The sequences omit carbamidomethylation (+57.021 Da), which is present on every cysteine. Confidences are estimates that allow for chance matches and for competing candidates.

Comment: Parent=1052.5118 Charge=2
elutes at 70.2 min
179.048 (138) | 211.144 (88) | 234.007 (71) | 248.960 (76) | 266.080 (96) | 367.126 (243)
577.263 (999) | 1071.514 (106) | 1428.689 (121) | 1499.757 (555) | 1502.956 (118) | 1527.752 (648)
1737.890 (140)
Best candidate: ETSRPNWAQVSATVPITSC
Certainty: 90%
Close rivals: nothing close
Elemental formula: C89H142N26O31S
Calculated mass: 2103.0055 Da
Precursor mass error: +1.7 ppm
Share of listed intensity explained: 89%
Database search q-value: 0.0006
Organism: Mus musculus
Observed mass: 2103.009 Da
Peptide ends: one end was not made by the enzyme
Residues whose order the peaks leave open: E1-T13, P15-I16
Annotation:
179.048 (138) [y1] | 211.144 (88) [internal PI] | 234.007 (71) [?] | 248.960 (76) [?] | 266.080 (96) [y2] | 367.126 (243) [y3]
577.263 (999) [y5] | 1071.514 (106) [?] | 1428.689 (121) [b13] | 1499.757 (555) [a14] | 1502.956 (118) [?] | 1527.752 (648) [b14]
1737.890 (140) [b16]

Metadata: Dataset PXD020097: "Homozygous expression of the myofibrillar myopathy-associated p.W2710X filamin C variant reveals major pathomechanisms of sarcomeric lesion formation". Origin (species): Mus musculus. Sample conditions: material: soleus muscle fiber sarcoplasm, laser-microdissected; extract: tryptic digest. The proteins had been digested by trypsin. The mass spectrometer used for acquisition was Q Exactive.